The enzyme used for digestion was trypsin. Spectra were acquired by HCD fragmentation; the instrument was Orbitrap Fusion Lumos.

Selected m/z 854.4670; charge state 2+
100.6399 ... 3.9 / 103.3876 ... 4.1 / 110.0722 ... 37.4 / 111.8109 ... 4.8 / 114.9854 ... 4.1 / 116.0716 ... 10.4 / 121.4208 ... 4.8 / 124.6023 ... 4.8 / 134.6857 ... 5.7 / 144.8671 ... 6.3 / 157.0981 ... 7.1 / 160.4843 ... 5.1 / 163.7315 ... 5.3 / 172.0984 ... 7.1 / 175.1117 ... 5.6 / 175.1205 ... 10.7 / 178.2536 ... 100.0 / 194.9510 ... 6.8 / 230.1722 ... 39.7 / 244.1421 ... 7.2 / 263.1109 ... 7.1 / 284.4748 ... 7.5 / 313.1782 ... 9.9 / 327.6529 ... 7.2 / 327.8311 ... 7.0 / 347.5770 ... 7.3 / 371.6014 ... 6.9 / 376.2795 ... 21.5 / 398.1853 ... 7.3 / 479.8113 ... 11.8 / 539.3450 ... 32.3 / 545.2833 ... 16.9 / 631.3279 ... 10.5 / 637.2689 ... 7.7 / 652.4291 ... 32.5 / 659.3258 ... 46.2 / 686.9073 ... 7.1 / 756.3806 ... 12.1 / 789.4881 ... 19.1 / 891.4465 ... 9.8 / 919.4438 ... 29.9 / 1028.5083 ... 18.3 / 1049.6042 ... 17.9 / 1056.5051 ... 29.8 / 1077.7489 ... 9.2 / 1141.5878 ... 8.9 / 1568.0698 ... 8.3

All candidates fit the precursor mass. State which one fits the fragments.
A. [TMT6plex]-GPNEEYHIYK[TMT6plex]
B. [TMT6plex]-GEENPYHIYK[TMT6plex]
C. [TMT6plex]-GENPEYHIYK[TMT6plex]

Result: B, [TMT6plex]-GEENPYHIYK[TMT6plex]. Matched b and y ions by option: 7 for A, 10 for B and 7 for C.

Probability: 0.99
Fragment ions: 110.0722 H immonium, 230.1722 whole tag, 376.2795 y1+, 398.1853 internal PYH, 539.3450 y2+, 545.2833 b3+, 631.3279 a4+, 652.4291 y3+, 659.3258 b4+, 756.3806 b5+, 789.4881 y4+, 891.4465 a6+, 919.4438 b6+, 1028.5083 a7+, 1049.6042 y6+, 1056.5051 b7+